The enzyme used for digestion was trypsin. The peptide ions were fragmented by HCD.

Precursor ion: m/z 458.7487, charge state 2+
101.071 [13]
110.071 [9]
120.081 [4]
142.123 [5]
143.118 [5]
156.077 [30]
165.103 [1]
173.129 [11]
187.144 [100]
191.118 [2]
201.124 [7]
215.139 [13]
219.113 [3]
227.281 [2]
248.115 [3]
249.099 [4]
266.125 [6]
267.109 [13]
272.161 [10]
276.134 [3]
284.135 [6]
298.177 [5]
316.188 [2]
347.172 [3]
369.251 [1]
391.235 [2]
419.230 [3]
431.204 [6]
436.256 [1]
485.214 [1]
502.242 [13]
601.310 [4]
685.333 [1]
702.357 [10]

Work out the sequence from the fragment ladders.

Precursor m/z = 458.7487, charge = 2+, neutral mass = 915.483 Da.

Reading from the C-terminal end, the y series starts at water plus a proton (19.018):
y1 156.077: +137.059 = H
y2 284.135: +128.058 = Q
y3 431.204: +147.069 = F
y4 502.242: +71.038 = A
y5 601.310: +99.068 = V
y6 702.357: +101.047 = T
From the final y ion to the whole peptide (MH+): 214.13 = maybe L/I + T; order not shown

b series, N-terminal end first, starting from the mass of a proton (1.007):
b2 215.139: +214.132 = maybe L/I + T; order not shown
b3 316.188: +101.049 = T

The steps fix [214.132]TVAFQH, where a mass stands for residues that they leave open.

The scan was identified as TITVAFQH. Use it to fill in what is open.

- TI: calculated 214.132, observed 214.132
Calculated mass 915.481 Da; observed 915.483 Da.

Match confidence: 0.99
Peak identities:
187.14: a2
156.08: y1
215.14: b2
267.11: y2-NH3
502.24: y4
101.07: imm(Q)
173.13: TV-CO internal
702.36: y6
272.16: TVA internal
110.07: imm(H)
201.12: TV internal
431.20: y3
284.14: y2
266.13: y2-H2O
298.18: b3-H2O
601.31: y5
120.08: imm(F)
276.13: FQ internal
219.11: AF internal
347.17: AFQ internal
419.23: TVAF internal
191.12: AF-CO internal
316.19: b3
685.33: y6-NH3
485.21: y4-NH3